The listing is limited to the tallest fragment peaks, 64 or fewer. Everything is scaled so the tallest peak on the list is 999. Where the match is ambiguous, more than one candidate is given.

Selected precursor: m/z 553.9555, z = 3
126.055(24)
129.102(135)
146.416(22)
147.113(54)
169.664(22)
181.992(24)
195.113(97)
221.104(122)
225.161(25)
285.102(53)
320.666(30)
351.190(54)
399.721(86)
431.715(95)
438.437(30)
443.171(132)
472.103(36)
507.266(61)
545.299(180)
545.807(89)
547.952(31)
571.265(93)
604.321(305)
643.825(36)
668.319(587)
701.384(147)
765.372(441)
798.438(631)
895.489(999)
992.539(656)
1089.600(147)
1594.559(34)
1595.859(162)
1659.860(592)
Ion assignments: 147.113 = y1 +K; 701.384 = y6; 351.190 = y6^2+; 798.438 = y7 +P; 399.721 = y7^2+; 895.489 = y8 +P; 992.539 = y9 +P; 1089.600 = y10 +P; 545.299 = y10^2+; 285.102 = b2 +HM(ox); 443.171 = b4 +SA; 571.265 = b5 +K; 668.319 = b6 +P; 765.372 = b7 +P; 431.715 = b8^2+ +P; 129.102 = y1-H2O; 221.104 = b2-CH4SO; 507.266 = b5-CH4SO; 604.321 = b6-CH4SO; 547.952 = precursor-H2O^3+; 1659.860 = precursor; 195.113 = internal PP
Leading candidate: HM(ox)SAKPPPPPQTLDK (confidence 99%)
Modifications: oxidation on M2; Chemical formula: C73H118N20O22S; Calculated monoisotopic mass: 1658.8450 Da; Error: -0.2 ppm; Explained intensity: 91%; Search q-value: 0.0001; Observed mass: 1658.845 Da; Order not shown by the fragments: H1-M2, S3-A4, P10-D14

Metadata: Species listed for the study: Spodoptera frugiperda and Trichoplusia ni. Experimental condition: strain: High Five; material: cells; extract: tryptic peptides, high pH reversed-phase prefractionated; method: MaxQuant Andromeda peak list, HCD FTMS. Digestion protease: trypsin. The peak lists were processed by MaxQuant, which moves fragments of known charge to their 1+ m/z.